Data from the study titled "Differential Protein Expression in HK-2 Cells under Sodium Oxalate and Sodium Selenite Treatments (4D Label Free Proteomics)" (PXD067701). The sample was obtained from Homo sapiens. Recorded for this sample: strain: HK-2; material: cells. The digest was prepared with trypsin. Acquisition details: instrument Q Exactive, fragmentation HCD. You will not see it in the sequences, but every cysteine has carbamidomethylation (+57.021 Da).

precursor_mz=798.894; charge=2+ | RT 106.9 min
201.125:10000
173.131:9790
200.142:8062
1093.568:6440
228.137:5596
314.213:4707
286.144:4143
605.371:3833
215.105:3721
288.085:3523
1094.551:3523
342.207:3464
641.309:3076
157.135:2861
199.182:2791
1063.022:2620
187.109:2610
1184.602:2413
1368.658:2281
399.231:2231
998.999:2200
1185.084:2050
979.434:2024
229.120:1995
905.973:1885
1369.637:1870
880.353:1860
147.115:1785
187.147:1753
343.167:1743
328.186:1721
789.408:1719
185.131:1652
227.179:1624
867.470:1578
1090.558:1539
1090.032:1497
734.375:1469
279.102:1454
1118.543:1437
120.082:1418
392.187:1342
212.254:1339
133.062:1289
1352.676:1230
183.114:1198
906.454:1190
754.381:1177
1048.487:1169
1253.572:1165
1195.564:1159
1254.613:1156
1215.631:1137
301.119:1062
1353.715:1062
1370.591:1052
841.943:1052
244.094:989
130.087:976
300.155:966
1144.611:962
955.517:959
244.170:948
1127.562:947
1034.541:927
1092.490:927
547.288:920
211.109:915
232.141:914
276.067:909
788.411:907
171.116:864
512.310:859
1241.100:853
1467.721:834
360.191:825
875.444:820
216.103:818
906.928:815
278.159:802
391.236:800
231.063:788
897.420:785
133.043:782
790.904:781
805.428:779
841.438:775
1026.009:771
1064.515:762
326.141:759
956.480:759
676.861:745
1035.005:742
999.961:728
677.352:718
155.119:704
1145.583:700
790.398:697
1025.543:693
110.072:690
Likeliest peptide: DYLLLVMEGTDDGR
Estimated confidence: moderate
Not ruled out: NLDCPELISEFMK at M+1 [very weak]
Another sequence also explains some of the peaks.
Measured neutral mass: 1595.773 Da
Interpreted peaks for the leading candidate: 979.43 -> y(9); 880.35 -> y(8); 279.10 -> b(2); 392.19 -> b(3); 1034.54 -> b(9); 1092.49 -> y(10); 232.14 -> y(2)